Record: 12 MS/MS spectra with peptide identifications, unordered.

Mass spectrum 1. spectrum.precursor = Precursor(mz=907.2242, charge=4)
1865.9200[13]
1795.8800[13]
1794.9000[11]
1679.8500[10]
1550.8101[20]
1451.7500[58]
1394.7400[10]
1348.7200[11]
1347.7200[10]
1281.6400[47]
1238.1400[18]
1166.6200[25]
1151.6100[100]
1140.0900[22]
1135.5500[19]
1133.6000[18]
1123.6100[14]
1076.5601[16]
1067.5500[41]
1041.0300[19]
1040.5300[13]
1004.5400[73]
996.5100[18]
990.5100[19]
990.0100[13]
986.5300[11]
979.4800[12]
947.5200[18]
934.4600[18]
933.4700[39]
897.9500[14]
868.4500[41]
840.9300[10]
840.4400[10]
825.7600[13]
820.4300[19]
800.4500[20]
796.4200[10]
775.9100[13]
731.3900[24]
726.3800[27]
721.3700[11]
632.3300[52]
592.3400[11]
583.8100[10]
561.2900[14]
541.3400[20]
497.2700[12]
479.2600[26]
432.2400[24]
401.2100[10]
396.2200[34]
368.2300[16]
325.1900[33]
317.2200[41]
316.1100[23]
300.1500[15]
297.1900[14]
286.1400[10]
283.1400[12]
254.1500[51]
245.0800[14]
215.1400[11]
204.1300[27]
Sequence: KLDALTTGFGFPVGAATLADEVGIDVAQHVAEDLGK 99%
From protein: Trifunctional enzyme subunit alpha, mitochondrial (Hadha, Q64428); Location: 570-605; Measured neutral mass: 3624.868 Da
Fragment ions: internal LT = 215.1400; internal PVG = 254.1500; internal EVG = 286.1400; y3+ = 317.2200; internal PVGA = 325.1900; y4+ = 432.2400; internal PVGAAT = 497.2700; b5+ = 541.3400; y5+ = 561.2900; y11++ = 583.8100; y6+ = 632.3300; y14++ = 726.3800; y7+ = 731.3900; y15++ = 775.9100; b8+ = 800.4500; y25+++ = 825.7600; y16++ = 840.4400; y8+ = 868.4500; y17++ = 897.9500; y18++ = 933.4700; b9+ = 947.5200; y9-NH3+ = 979.4800; b10-H2O+ = 986.5300; y19++ = 990.0100; y19++ M+1 = 990.5100; y9+ = 996.5100; b10+ = 1004.5400; y20++ = 1040.5300; y20++ M+1 = 1041.0300; y10+ = 1067.5500; a11+ = 1123.6100; b11-H2O+ = 1133.6000; y23++ = 1140.0900; b11+ = 1151.6100; y11+ = 1166.6200; y25++ = 1238.1400; y12+ = 1281.6400; b13+ = 1347.7200; b13+ M+1 = 1348.7200; y13+ = 1394.7400; y14+ = 1451.7500; y15+ = 1550.8101; y16+ = 1679.8500; y17+ = 1794.9000; y18+ = 1865.9200

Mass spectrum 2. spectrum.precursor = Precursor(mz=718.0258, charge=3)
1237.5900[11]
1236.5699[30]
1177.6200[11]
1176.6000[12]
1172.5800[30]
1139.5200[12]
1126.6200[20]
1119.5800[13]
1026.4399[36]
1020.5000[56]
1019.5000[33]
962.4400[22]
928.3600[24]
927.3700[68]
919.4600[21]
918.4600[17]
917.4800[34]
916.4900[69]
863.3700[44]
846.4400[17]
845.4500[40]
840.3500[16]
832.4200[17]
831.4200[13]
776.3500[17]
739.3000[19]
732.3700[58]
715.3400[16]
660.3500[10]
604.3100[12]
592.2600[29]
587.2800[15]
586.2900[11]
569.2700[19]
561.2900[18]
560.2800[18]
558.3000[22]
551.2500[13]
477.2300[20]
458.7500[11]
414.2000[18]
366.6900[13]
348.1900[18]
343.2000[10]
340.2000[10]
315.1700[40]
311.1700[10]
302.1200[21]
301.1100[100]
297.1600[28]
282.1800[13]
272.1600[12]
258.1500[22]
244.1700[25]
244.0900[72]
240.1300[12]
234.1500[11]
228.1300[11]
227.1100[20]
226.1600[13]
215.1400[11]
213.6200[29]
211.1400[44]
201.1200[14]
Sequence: KFAQEQIAPLVSTM[Oxidation]DENSK 99%
From protein: Short/branched chain specific acyl-CoA dehydrogenase, mitochondrial (Acadsb, P70584); Location: 70-88; Measured neutral mass: 2151.056 Da
Fragment ions: internal IAP = 282.1800; y3+ = 348.1900; b6++ = 366.6900; b8++ = 458.7500; y4+ = 477.2300; b5-H2O+ = 586.2900; b5-NH3+ = 587.2800; y5+ = 592.2600; b5+ = 604.3100; b6-NH3+ = 715.3400; b6+ = 732.3700; y6+ = 739.3000; y7+ = 840.3500; b7+ = 845.4500; y8-CH4SO+ = 863.3700; b8+ = 916.4900; y8+ = 927.3700; y9-CH4SO+ = 962.4400; y9+ = 1026.4399; b10+ = 1126.6200; y10+ = 1139.5200; y11-CH4SO+ = 1172.5800; y11+ = 1236.5699

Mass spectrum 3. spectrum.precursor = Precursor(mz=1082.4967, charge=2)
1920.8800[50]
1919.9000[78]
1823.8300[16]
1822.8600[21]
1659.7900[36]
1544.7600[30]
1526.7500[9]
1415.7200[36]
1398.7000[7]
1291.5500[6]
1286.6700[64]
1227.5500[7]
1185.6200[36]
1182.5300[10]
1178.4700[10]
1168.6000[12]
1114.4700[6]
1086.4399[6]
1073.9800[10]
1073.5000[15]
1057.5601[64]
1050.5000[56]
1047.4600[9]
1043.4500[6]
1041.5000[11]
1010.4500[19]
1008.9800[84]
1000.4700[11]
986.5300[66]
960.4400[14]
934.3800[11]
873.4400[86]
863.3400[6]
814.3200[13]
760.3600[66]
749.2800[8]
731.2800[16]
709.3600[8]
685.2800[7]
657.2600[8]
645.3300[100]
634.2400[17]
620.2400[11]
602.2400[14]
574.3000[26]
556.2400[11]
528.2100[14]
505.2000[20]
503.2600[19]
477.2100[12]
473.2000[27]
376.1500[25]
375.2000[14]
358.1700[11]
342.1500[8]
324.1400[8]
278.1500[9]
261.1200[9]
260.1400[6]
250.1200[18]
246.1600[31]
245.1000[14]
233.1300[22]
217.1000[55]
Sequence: M[Oxidation]PPYDEETQAIIDAAQEAR 99%
From protein: Glucosidase 2 subunit beta (Prkcsh, F7EM53); Location: 353-371; Measured neutral mass: 2162.979 Da
Fragment ions: a2+ = 217.1000; b2+ = 245.1000; y2+ = 246.1600; b3-CH4SO+ = 278.1500; b3-H2O+ = 324.1400; b3+ = 342.1500; y3-NH3+ = 358.1700; y3+ = 375.2000; internal PYD = 376.1500; y4+ = 503.2600; b5-CH4SO+ = 556.2400; y5+ = 574.3000; b5+ = 620.2400; internal PYDEE = 634.2400; y6+ = 645.3300; b6-CH4SO+ = 685.2800; b6-H2O+ = 731.2800; b6+ = 749.2800; y7+ = 760.3600; y8+ = 873.4400; y17++ = 960.4400; y9+ = 986.5300; y18-NH3++ = 1000.4700; y18++ = 1008.9800; precursor-CH4SO++ = 1050.5000; y10+ = 1057.5601; precursor-H2O++ = 1073.5000; precursor-NH3++ = 1073.9800; b10-CH4SO+ = 1114.4700; y11-NH3+ = 1168.6000; b10+ = 1178.4700; y11+ = 1185.6200; b11-CH4SO+ = 1227.5500; y12+ = 1286.6700; b11+ = 1291.5500; y13-NH3+ = 1398.7000; y13+ = 1415.7200; y14-H2O+ = 1526.7500; y14+ = 1544.7600; y15+ = 1659.7900; y16+ = 1822.8600; y17+ = 1919.9000

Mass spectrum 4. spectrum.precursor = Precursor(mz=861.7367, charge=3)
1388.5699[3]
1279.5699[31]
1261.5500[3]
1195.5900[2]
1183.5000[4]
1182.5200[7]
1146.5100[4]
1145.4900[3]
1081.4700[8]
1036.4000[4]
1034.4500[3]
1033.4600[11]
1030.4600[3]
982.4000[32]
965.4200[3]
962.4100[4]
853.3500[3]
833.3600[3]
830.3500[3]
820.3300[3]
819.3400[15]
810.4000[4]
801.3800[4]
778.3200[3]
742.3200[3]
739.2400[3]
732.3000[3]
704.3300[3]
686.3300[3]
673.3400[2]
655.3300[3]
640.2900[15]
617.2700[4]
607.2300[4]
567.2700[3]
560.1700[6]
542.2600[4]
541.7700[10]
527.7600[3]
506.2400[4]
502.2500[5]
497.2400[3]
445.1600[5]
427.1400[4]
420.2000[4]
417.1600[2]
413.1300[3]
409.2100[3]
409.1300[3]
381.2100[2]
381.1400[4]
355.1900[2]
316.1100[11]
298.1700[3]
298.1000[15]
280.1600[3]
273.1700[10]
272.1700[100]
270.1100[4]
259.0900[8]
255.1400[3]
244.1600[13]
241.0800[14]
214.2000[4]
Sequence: KDTQTVHSNALNEDTQDELGDPR 90%
From protein: Alpha-2-macroglobulin receptor-associated protein (Lrpap1, Q99068); Location: 131-153; Measured neutral mass: 2582.188 Da
Fragment ions: y2-NH3+ = 255.1400; y2+ = 272.1700; b9-H2O++ = 497.2400; b9++ = 506.2400; b10++ = 541.7700; b12++ = 655.3300; b6+ = 673.3400; y6+ = 686.3300; y13-H2O++ = 742.3200; y7+ = 801.3800; b7+ = 810.4000; y9+ = 1030.4600; y10+ = 1145.4900; b11+ = 1195.5900; y12+ = 1388.5699

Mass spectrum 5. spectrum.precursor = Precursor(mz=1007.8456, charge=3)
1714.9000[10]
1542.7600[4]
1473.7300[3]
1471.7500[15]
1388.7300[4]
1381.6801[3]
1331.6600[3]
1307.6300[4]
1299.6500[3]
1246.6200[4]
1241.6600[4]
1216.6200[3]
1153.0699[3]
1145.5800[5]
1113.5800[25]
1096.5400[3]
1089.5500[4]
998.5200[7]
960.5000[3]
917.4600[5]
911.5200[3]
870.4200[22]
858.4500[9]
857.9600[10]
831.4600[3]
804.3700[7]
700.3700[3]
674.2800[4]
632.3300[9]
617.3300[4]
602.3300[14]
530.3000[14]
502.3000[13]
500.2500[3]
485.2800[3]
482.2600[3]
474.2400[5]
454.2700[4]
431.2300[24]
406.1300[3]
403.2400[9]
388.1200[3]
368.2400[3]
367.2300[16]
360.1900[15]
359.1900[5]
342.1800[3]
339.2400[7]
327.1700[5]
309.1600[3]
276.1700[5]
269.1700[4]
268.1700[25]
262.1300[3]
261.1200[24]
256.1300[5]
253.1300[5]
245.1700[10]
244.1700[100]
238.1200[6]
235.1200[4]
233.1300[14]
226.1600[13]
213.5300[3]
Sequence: YPVAVSTLEEM[Oxidation]APGTAFKPVIGDSSVDPK 99%
From protein: 2-oxoadipate dehydrogenase complex component E1 (Dhtkd1, Q4KLP0); Location: 772-800; Measured neutral mass: 3020.515 Da
Fragment ions: a2+ = 233.1300; internal PGT-H2O = 238.1200; y2+ = 244.1700; internal PGT = 256.1300; b2+ = 261.1200; internal FK = 276.1700; b3-H2O+ = 342.1800; y3+ = 359.1900; b3+ = 360.1900; internal EEM[Oxidation]-H2O = 388.1200; internal EEM[Oxidation] = 406.1300; b4+ = 431.2300; internal PVAVS = 454.2700; internal PVIGD = 482.2600; y10-NH3++ = 500.2500; a5+ = 502.3000; b5+ = 530.3000; internal PGTAFK = 602.3300; b6+ = 617.3300; y6+ = 632.3300; b7-H2O+ = 700.3700; y8+ = 804.3700; b8+ = 831.4600; y17++ = 857.9600; y9+ = 917.4600; b9+ = 960.5000; y10-H2O+ = 998.5200; b10+ = 1089.5500; y11-NH3+ = 1096.5400; y11+ = 1113.5800; y12+ = 1241.6600; y24++ = 1246.6200; b12+ = 1307.6300; y26++ = 1331.6600; y13+ = 1388.7300; y17+ = 1714.9000

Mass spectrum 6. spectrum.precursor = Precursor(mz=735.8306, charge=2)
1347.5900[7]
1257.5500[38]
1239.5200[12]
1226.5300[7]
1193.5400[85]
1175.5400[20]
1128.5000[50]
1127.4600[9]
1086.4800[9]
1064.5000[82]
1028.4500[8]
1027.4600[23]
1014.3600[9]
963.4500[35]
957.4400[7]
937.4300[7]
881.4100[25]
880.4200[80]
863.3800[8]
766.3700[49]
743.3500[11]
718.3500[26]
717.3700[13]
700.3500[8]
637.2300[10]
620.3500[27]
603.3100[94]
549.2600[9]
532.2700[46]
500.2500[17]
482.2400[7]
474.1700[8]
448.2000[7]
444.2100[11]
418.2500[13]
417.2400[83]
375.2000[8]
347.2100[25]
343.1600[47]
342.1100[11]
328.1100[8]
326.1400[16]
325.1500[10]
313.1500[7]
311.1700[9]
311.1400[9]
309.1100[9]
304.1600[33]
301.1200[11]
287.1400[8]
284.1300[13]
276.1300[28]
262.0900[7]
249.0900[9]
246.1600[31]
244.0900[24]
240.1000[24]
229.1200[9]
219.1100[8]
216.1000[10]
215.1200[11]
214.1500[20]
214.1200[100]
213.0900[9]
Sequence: NVETM[Oxidation]NYADIER 99%
From protein: Dihydrolipoyllysine-residue succinyltransferase component of 2-oxoglutarate dehydrogenase complex, mitochondrial (Dlst, Q01205); Location: 335-346; Measured neutral mass: 1469.647 Da
Fragment ions: b2+ = 214.1200; internal VE = 229.1200; internal TM[Oxidation] = 249.0900; y2-NH3+ = 287.1400; y2+ = 304.1600; b3-H2O+ = 325.1500; b3-NH3+ = 326.1400; b3+ = 343.1600; y3+ = 417.2400; b4+ = 444.2100; y4+ = 532.2700; y5+ = 603.3100; y6+ = 766.3700; y7-NH3+ = 863.3800; y7+ = 880.4200; y8-CH4SO+ = 963.4500; y8+ = 1027.4600; y9-CH4SO+ = 1064.5000; y9+ = 1128.5000; y10-CH4SO+ = 1193.5400; y10-H2O+ = 1239.5200; y10+ = 1257.5500

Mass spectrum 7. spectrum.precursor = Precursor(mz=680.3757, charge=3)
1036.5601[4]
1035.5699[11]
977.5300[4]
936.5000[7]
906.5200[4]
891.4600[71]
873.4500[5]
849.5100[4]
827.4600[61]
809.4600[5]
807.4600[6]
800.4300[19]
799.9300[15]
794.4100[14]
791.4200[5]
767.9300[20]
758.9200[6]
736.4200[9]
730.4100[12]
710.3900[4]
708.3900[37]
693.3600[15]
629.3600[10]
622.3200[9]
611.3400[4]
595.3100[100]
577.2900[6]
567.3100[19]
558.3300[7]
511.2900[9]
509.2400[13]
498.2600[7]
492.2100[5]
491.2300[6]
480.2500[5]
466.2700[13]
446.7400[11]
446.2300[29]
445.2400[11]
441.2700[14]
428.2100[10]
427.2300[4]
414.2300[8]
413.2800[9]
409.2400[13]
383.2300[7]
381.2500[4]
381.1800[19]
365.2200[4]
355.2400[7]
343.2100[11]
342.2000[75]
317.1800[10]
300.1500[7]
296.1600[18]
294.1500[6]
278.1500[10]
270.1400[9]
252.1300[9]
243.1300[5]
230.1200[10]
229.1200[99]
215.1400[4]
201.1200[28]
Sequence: VELVPPTLGEIPTAIQSM[Oxidation]K 99%
From protein: ATP synthase F(0) complex subunit g, mitochondrial (Atp5mg, Q6PDU7); Location: 36-54; Measured neutral mass: 2038.105 Da
Fragment ions: a2+ = 201.1200; internal TL = 215.1400; b2+ = 229.1200; internal PPT-H2O = 278.1500; y2+ = 294.1500; internal PPT = 296.1600; y3-CH4SO+ = 317.1800; b3+ = 342.2000; y3+ = 381.1800; internal IPTA = 383.2300; b4+ = 441.2700; y4-CH4SO+ = 445.2400; y8++ = 446.2300; y4-H2O+ = 491.2300; y4-NH3+ = 492.2100; y4+ = 509.2400; internal PTAIQ = 511.2900; internal PPTLGE = 595.3100; internal PTLGEI = 611.3400; y5+ = 622.3200; y6-CH4SO+ = 629.3600; y6+ = 693.3600; y7-CH4SO+ = 730.4100; b7+ = 736.4200; y15-CH4SO++ = 767.9300; y15-NH3++ = 791.4200; y7+ = 794.4100; y15++ = 799.9300; y15++ M+1 = 800.4300; y8-CH4SO+ = 827.4600; b8+ = 849.5100; y8-H2O+ = 873.4500; y8+ = 891.4600; b9+ = 906.5200; b10+ = 1035.5699

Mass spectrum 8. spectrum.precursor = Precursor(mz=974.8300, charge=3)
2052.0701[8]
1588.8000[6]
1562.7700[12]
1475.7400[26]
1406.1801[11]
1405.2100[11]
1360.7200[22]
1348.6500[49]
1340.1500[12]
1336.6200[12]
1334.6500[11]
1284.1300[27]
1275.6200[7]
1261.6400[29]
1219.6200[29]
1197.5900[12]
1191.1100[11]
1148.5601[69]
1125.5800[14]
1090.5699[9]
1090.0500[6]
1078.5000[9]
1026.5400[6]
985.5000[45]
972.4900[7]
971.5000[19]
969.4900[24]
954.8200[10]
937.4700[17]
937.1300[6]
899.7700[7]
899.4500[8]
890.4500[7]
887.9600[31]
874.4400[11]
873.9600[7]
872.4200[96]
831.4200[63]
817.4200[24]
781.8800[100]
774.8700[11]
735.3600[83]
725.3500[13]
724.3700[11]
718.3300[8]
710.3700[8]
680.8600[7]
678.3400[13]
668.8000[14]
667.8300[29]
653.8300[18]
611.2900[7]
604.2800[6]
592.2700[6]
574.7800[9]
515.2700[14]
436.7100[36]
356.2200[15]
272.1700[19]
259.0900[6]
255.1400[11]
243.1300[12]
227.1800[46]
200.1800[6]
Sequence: ILEEGMAARPEHIDVIYLHGYGWPR 99%
From protein: Peroxisomal bifunctional enzyme (Ehhadh, P07896); Location: 633-657; Measured neutral mass: 2921.468 Da
Fragment ions: internal EE = 259.0900; y2+ = 272.1700; b3+ = 356.2200; y7++ = 436.7100; y4+ = 515.2700; y9++ = 574.7800; internal PEHID = 592.2700; b12++ = 667.8300; y5+ = 678.3400; y11++ = 680.8600; y6-NH3+ = 718.3300; b13++ = 724.3700; y6+ = 735.3600; b14++ = 781.8800; b15++ = 831.4200; y7+ = 872.4200; b16++ = 887.9600; y24+++ = 937.1300; y24+++ M+1 = 937.4700; b17++ = 969.4900; b9+ = 971.5000; y8+ = 985.5000; y18++ = 1090.0500; y19++ = 1125.5800; y9+ = 1148.5601; y20++ = 1191.1100; b11+ = 1197.5900; y21++ = 1219.6200; y10+ = 1261.6400; y22-NH3++ = 1275.6200; y22++ = 1284.1300; b12+ = 1334.6500; y23-NH3++ = 1340.1500; y23++ = 1348.6500; y11+ = 1360.7200; y24++ = 1405.2100; y12+ = 1475.7400; b14+ = 1562.7700; y13+ = 1588.8000

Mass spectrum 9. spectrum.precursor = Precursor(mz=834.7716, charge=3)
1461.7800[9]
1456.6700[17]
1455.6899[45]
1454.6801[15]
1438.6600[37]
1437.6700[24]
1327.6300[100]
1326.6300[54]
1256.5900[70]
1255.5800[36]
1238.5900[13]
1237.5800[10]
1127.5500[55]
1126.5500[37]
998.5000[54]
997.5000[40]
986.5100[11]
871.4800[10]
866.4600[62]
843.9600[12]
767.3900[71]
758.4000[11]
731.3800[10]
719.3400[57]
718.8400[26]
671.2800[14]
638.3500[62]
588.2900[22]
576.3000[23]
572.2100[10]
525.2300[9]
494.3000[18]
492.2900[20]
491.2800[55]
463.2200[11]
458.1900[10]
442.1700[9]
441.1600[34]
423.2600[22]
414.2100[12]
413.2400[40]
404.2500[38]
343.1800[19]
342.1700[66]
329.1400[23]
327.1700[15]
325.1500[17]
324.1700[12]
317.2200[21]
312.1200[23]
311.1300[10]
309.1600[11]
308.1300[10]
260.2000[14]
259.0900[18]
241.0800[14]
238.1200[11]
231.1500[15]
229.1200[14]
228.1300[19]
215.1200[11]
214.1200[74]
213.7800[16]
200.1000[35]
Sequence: VM[Oxidation]DNLNLPKPHQIDIAVPANMR 90%
From protein: Persulfide dioxygenase ETHE1, mitochondrial (Ethe1, A6J903); Location: 225-246; Measured neutral mass: 2501.293 Da
Fragment ions: y5+ = 588.2900; y13++ = 731.3800; y7+ = 758.4000; y15++ = 843.9600; y8+ = 871.4800; y9+ = 986.5100; y13+ = 1461.7800

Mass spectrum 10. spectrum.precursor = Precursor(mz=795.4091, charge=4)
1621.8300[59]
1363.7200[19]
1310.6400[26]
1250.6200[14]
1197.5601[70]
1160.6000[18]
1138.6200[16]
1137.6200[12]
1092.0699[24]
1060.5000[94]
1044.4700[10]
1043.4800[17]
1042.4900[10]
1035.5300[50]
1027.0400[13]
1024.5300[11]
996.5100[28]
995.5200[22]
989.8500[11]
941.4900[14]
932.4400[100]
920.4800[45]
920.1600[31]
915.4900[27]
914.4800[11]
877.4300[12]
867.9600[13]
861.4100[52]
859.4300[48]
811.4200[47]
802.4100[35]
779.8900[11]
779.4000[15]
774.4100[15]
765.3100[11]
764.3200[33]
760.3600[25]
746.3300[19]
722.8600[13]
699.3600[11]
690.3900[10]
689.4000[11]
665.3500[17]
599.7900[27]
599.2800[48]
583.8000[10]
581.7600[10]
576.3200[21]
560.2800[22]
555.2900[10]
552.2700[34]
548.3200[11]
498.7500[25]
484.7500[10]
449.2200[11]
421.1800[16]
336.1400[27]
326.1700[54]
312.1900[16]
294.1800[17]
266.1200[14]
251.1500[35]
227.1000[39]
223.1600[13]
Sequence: GHPEPLDLHLGMFLPTLLHQATAEQQER 99%
Measured neutral mass: 3177.607 Da
Fragment ions: internal LH = 251.1500; internal LPT-H2O = 294.1800; internal LPT = 312.1900; internal PLD = 326.1700; internal GMF = 336.1400; b4+ = 421.1800; internal LGMF = 449.2200; b9++ = 498.7500; internal PEPLD = 552.2700; b10++ = 555.2900; y4+ = 560.2800; b11++ = 583.8000; y10++ = 599.2800; internal PEPLDL = 665.3500; internal PLDLHL = 689.4000; internal PTLLHQ = 690.3900; b13++ = 722.8600; y6+ = 760.3600; b14++ = 779.4000; y14-H2O++ = 802.4100; y14++ = 811.4200; b8+ = 859.4300; y7+ = 861.4100; y15++ = 867.9600; y24+++ = 920.1600; y8+ = 932.4400; y16++ = 941.4900; y26+++ = 995.5200; y18++ = 1035.5300; y9-H2O+ = 1042.4900; y9-NH3+ = 1043.4800; y9+ = 1060.5000; y19++ = 1092.0699; y20++ = 1160.6000; y10+ = 1197.5601; y11+ = 1310.6400; y14+ = 1621.8300

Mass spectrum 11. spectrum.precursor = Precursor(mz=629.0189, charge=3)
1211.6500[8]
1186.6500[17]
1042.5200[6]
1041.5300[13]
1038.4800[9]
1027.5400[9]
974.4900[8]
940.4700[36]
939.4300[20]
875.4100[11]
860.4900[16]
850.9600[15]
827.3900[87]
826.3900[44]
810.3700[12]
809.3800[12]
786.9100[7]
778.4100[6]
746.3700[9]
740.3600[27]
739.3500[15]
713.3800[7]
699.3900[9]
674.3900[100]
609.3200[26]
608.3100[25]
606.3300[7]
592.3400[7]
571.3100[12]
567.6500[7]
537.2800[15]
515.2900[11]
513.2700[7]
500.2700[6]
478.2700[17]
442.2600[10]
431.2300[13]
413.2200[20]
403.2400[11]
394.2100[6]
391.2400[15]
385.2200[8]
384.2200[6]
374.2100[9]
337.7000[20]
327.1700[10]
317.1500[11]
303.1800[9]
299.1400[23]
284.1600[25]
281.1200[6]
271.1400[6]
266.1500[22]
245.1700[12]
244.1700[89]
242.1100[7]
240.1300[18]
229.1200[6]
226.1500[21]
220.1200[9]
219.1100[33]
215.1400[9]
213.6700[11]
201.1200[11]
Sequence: ALKEEKPTQSVPVSFPK 99%
From protein: 2-Hydroxyacid oxidase 2 (Hao2, Q07523); Location: 186-202; Measured neutral mass: 1884.035 Da
Fragment ions: y2+ = 244.1700; internal SVP-H2O = 266.1500; internal SVP = 284.1600; internal PTQ = 327.1700; y6++ = 337.7000; y3-NH3+ = 374.2100; y3+ = 391.2400; internal PVSF = 431.2300; b4+ = 442.2600; y4+ = 478.2700; internal LKEE = 500.2700; internal PTQSV = 513.2700; y15+++ = 567.6500; b5+ = 571.3100; b11++ = 606.3300; y6+ = 674.3900; b6+ = 699.3900; y13-H2O++ = 713.3800; y14-NH3++ = 778.4100; y14++ = 786.9100; y15++ = 850.9600; y8+ = 860.4900; y11+ = 1186.6500; b11+ = 1211.6500

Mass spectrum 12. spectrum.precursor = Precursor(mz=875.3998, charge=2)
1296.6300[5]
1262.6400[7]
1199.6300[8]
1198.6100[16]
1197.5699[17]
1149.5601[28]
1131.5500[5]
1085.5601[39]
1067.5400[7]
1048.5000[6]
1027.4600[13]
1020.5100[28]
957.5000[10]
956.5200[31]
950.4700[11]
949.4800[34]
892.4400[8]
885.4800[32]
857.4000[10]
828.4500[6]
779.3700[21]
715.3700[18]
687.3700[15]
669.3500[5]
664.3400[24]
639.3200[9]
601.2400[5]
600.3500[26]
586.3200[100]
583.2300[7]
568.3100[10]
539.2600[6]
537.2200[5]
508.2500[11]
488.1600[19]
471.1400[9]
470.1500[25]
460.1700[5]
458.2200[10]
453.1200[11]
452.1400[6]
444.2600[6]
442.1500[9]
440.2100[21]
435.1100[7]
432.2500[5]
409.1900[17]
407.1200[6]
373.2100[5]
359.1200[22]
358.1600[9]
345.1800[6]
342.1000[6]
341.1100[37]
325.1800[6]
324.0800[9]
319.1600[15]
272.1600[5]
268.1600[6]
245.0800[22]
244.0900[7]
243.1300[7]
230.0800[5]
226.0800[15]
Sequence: ENDEIEAGIDGVVSM[Oxidation]R 99%
From protein: Oxaloacetate tautomerase FAHD1, mitochondrial (Fahd1, Q6AYQ8); Location: 198-213; Measured neutral mass: 1748.785 Da
Fragment ions: b2-H2O+ = 226.0800; b2+ = 244.0900; b3-H2O+ = 341.1100; b3-NH3+ = 342.1000; internal DEI = 358.1600; b3+ = 359.1200; y3+ = 409.1900; b4-H2O+ = 470.1500; b4-NH3+ = 471.1400; b4+ = 488.1600; y4+ = 508.2500; b5-H2O+ = 583.2300; b5+ = 601.2400; y6+ = 664.3400; y7-CH4SO+ = 715.3700; y7+ = 779.3700; y8-CH4SO+ = 828.4500; y9-CH4SO+ = 885.4800; y8+ = 892.4400; y9+ = 949.4800; y10+ = 1020.5100; y11-CH4SO+ = 1085.5601; y11-H2O+ = 1131.5500; y11+ = 1149.5601; y12+ = 1262.6400

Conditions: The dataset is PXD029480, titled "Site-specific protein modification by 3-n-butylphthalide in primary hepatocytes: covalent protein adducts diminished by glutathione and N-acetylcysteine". This sample is of Rattus norvegicus origin. Digestion was done with trypsin. The measurements were made on Q Exactive HF-X.